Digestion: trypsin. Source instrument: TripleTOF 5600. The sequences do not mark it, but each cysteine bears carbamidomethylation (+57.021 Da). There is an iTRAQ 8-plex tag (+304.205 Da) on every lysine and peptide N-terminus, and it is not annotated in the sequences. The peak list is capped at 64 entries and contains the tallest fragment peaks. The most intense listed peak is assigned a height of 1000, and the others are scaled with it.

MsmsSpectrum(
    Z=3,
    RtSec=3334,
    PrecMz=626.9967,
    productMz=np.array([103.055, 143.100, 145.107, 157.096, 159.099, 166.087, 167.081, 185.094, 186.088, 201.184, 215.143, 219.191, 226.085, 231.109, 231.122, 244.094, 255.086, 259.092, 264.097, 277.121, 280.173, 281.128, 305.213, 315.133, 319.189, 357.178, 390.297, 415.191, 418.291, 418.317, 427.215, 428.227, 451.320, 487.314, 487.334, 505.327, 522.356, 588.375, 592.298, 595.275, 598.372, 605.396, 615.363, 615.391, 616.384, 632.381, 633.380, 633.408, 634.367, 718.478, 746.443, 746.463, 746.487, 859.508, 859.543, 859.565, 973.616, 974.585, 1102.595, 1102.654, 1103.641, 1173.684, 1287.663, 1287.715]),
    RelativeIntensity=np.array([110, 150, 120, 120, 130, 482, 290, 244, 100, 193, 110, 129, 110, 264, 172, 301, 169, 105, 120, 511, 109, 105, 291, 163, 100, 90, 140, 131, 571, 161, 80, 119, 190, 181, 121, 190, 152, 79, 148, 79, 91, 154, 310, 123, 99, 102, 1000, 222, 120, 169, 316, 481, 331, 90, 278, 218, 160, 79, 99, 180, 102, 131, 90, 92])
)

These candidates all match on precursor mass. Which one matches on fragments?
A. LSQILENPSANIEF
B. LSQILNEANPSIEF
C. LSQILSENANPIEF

(B)
Matches (b and y ions) = 7 for A, 11 for B and 6 for C.

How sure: 99%
Assigned peaks:
- y1+ +F, 166.087
- y5+, 592.298
- b1+ +L, 418.291
- b2+ +S, 505.327
- b3+ +Q, 633.380
- b4+ +I, 746.463
- b5+ +L, 859.565
- b6+ +N, 973.616
- b7+ +E, 1102.654
- b8+ +A, 1173.684
- b9+ +N, 1287.715
- y2-H2O+, 277.121
- b2-H2O+, 487.314
- a1+, 390.297
- a3+, 605.396
- a4+, 718.478
- int LNE, 357.178
- whole tag, 305.213